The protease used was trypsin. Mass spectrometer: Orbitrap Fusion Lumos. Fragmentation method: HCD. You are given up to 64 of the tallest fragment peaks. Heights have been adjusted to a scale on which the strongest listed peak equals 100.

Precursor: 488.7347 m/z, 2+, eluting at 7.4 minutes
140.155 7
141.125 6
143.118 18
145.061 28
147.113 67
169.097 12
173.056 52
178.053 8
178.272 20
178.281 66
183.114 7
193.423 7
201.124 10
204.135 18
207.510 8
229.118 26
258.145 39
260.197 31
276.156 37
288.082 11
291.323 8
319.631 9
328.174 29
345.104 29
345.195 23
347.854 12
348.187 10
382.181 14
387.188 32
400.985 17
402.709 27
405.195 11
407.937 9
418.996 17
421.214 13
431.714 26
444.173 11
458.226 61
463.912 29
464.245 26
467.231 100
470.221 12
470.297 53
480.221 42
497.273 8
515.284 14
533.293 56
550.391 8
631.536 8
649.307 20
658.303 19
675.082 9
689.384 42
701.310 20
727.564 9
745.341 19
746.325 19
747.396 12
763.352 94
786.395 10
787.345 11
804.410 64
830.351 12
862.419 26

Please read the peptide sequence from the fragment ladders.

The 2+ precursor ion, m/z 488.7347, has neutral mass 975.455 Da.

With water plus a proton (19.018) as the starting point, the y ladder from the C-terminus reads:
y1 147.113: +128.095 = K
y2 276.156: +129.043 = E
y3 405.195: +129.039 = E
y4 533.293: +128.098 = K
y ion 689.384: +156.091 = a gap, perhaps R, or G + V
y ion 804.410: +115.026 = D
Between the last y ion and the whole peptide (MH+): 172.05 = a gap, perhaps D + G

b series, reading in from the N-terminus, initial value a proton (1.007):
b ion 173.056: +172.049 = a gap, perhaps D + G
b ion 288.082: +115.026 = D
b ion 345.104: +57.022 = G
b ion 444.173: +99.069 = V
b ion 701.310: +257.137 = a gap, perhaps E + K, or R + T
b ion 830.351: +129.041 = E
Whole peptide (MH+, less water) minus the last b ion: 128.10 = K

Reading, N- to C-terminus: [gap 172.049]DGVKEEK (unresolved stretches are given as masses).

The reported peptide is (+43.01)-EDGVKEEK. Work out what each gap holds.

172.049 = (+43.01)-E (calculated 172.048)
The peptide's calculated mass is 975.451 Da.

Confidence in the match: 90%
Peaks accounted for: 145.061 = a_1, 147.113 = y_1, 173.056 = b_1, 258.145 = y_2-H2O, 276.156 = y_2, 288.082 = b_2, 345.104 = b_3, 345.195 = y_6++, 387.188 = y_3-H2O, 402.709 = y_7++, 405.195 = y_3, 444.173 = b_4, 480.221 = prec-NH3++, 515.284 = y_4-H2O, 533.293 = y_4, 689.384 = y_6, 701.310 = b_6, 786.395 = y_7-H2O, 804.410 = y_7, 830.351 = b_7